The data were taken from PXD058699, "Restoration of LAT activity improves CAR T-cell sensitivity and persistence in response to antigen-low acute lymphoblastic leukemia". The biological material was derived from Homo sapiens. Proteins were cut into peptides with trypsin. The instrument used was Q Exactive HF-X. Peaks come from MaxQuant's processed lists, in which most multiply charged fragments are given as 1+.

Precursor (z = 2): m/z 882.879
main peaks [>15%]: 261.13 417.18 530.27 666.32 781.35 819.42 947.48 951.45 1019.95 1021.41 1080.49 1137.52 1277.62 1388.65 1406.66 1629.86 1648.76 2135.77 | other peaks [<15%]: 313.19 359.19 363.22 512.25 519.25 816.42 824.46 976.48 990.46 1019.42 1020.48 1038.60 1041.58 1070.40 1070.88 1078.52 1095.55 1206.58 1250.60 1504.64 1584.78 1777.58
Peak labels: 519.25 y(4); 666.32 y(5); 781.35 y(6); 951.45 y(8); 1080.49 y(9); 1137.52 y(10); 1250.60 y(11); 1504.64 y(13); 261.13 b(2); 1406.66 y(13)-H3PO4; 417.18 b(4)-H3PO4; 530.27 b(5)-H3PO4
Candidate: IM[+15.9949]SS[+79.9663]IGEGIDFSQER, about even, 60%; IM[+15.9949]S[+79.9663]SIGEGIDFSQER, about even, 40%
From protein: Ankyrin repeat and SAM domain-containing protein 1A (ANKS1A, Q92625)
Position in protein: 674-688
Organism: Homo sapiens